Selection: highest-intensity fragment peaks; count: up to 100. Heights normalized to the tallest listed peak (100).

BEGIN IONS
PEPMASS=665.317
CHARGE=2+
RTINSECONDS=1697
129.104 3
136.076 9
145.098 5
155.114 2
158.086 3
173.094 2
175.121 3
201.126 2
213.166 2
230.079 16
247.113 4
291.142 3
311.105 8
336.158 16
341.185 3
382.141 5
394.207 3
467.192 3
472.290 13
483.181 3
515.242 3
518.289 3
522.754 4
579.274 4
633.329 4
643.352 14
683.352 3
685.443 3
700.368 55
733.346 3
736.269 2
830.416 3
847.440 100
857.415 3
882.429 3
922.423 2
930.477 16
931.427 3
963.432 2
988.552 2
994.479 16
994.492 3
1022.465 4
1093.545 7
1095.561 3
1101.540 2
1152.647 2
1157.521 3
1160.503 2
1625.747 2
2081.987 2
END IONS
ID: TAYM(+15.99)FGGNPTVR
ID confidence: 0.99
Could also be: none in contention
Molecular formula: C58H88N16O18S
Order not shown by the fragments: T1-A2, G7-N8, P9-V11
Assigned peaks: 847.440 -> y8 | 700.368 -> y7 | 336.158 -> b3 | 994.479 -> y9 | 930.477 -> y9-CH4SO | 643.352 -> y6 | 472.290 -> y4 | 136.076 -> immonium Y | 311.105 -> internal YM(+15.99) | 1093.545 -> y10-CH4SO | 145.098 -> a2 | 382.141 -> internal AYM(+15.99) | 579.274 -> y10²⁺ | 683.352 -> y7-NH3 | 175.121 -> y1 | 1157.521 -> y10 | 830.416 -> y8-NH3 | 173.094 -> b2 | 201.126 -> internal TV

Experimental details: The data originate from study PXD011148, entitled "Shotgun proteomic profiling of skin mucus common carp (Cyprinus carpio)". Biological source: Cyprinus carpio. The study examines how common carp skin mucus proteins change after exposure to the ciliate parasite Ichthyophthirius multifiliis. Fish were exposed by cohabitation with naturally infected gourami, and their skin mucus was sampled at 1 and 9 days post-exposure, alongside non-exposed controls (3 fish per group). Mucus solubilized in urea/thiourea/CHAPS lysis buffer, sonicated; 1D SDS-PAGE, silver staining, in-gel trypsin digestion; nano-LC on a 25 cm PepMap C18 column, TripleTOF 5600+ with IDA library runs and SWATH quantification. Proteins were digested with trypsin. The instrument in this experiment was TripleTOF 5600.